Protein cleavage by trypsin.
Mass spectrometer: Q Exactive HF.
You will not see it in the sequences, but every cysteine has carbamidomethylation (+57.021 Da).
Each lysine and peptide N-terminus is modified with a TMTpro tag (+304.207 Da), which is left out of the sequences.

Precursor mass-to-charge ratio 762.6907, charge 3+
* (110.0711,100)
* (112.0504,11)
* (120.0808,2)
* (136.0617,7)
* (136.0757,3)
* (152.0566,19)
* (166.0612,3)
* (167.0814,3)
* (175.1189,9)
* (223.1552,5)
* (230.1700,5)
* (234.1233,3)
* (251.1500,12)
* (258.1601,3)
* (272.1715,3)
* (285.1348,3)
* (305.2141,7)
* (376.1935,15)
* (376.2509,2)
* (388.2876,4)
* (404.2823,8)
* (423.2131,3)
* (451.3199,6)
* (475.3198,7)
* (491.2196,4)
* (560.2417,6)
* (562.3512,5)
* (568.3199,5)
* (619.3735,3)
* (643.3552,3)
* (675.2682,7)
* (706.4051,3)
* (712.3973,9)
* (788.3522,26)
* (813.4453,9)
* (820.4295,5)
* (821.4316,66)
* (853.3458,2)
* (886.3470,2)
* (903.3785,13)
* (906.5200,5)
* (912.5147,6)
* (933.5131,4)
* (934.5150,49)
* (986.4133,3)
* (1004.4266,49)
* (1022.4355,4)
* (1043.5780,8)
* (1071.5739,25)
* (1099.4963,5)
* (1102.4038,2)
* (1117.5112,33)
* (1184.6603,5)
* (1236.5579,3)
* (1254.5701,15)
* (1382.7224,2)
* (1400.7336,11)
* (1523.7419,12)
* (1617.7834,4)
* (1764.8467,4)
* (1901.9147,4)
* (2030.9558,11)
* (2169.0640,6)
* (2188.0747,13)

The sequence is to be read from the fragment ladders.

The precursor, m/z 762.6907 with charge state 3+, has neutral mass 2285.050 Da.

From a start of water plus a proton (19.018), the y ions read from the C-terminal end:
y1 175.1189: +156.1011 = R
y3 376.1935: +201.0746 = a gap that may be N + S (this step gives no order)
y4 491.2196: +115.0261 = D
y? 1102.4038: +611.1842 = a stretch that the mass alone does not identify
From the last y ion to the whole peptide (MH+): 1183.65 = a stretch that the mass alone does not identify

b series (read from the N-terminus; start 1.007, a proton):
b1 404.2823: +403.2750 = V with the terminal +304.21
b2 475.3198: +71.0375 = A
b3 562.3512: +87.0314 = S
b4 619.3735: +57.0223 = G
b5 706.4051: +87.0316 = S
b6 821.4316: +115.0265 = D
b7 934.5150: +113.0834 = L/I
b8 1071.5739: +137.0589 = H
b9 1184.6603: +113.0864 = L/I
b11 1400.7336: +216.0733 = a gap that may be D + T, or E + S (this step gives no order)

b 1400.7336 plus y 491.2196 differs from the neutral mass plus two protons by 395.11 = a stretch that the mass alone does not identify

So far the sequence reads VASGSDLHL<216.0733><395.11>D<201.0746>R, with masses in place of the unread parts. Leu and Ile weigh the same, so both are written L.

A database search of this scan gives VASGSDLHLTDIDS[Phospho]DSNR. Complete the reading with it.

216.0733: TD, 216.075 by calculation
395.11: IDS[Phospho], 395.109 by calculation
201.0746: SN, 201.075 by calculation
Its calculated mass is 2285.050 Da, and the precursor gives 2285.050.

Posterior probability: 99%
Peak labels:
- H immonium, 110.0711
- y1, 175.1189
- int LH-CO, 223.1552
- int LH, 251.1500
- tag ion, 305.2141
- y3, 376.1935
- b1, 404.2823
- b2, 475.3198
- y4, 491.2196
- y5-H3PO4, 560.2417
- b3, 562.3512
- b4, 619.3735
- b10++, 643.3552
- y6-H3PO4, 675.2682
- b5, 706.4051
- y7-H3PO4, 788.3522
- b6, 821.4316
- y8-H3PO4, 903.3785
- a7, 906.5200
- b7, 934.5150
- y9-H3PO4, 1004.4266
- a8, 1043.5780
- b8, 1071.5739
- y9, 1102.4038
- y10-H3PO4, 1117.5112
- b9, 1184.6603
- y11-H3PO4, 1254.5701
- b11-H2O, 1382.7224
- b11, 1400.7336